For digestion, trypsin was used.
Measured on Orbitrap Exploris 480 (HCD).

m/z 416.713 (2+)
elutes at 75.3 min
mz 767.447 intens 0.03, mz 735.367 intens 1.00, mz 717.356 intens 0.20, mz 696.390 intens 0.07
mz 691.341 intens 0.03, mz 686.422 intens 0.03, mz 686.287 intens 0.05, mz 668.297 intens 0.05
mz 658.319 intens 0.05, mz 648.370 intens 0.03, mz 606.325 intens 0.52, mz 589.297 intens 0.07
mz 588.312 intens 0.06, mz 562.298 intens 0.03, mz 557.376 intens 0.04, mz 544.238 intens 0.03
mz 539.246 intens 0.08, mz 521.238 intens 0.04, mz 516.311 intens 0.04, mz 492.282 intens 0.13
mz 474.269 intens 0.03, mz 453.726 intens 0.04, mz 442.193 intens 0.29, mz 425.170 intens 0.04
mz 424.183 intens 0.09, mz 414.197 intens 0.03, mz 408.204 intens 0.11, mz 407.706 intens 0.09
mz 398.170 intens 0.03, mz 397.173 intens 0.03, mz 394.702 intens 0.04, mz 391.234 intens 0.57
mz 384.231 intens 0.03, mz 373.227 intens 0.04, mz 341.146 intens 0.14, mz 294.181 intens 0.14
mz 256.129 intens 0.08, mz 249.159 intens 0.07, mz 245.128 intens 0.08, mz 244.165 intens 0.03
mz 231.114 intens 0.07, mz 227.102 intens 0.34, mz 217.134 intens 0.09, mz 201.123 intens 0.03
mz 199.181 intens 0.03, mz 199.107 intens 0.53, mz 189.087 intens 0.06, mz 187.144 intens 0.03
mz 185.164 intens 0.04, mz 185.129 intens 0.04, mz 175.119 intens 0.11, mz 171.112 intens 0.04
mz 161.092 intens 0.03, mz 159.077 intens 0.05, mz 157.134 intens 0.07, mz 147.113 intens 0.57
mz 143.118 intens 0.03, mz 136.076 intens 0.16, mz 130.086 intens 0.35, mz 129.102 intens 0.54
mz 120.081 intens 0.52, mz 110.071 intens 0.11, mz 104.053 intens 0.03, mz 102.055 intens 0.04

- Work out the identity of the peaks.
  147.113 (y1); 294.181 (y2); 391.234 (y3); 492.282 (y4); 606.325 (y5); 735.367 (y6); 227.102 (b2); 341.146 (b3); 442.193 (b4); 539.246 (b5); 129.102 (y1-H2O); 130.086 (y1-NH3); 474.269 (y4-H2O); 588.312 (y5-H2O); 589.297 (y5-NH3); 717.356 (y6-H2O); 424.183 (b4-H2O); 425.170 (b4-NH3); 521.238 (b5-H2O); 199.107 (a2); 414.197 (a4); 407.706 (p-H2O++); 408.204 (p-NH3++); 217.134 (PF-CO internal); 245.128 (PF internal); 102.055 (immonium E); 120.081 (immonium F)

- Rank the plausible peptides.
  PENTPFK
Estimated probability: 99%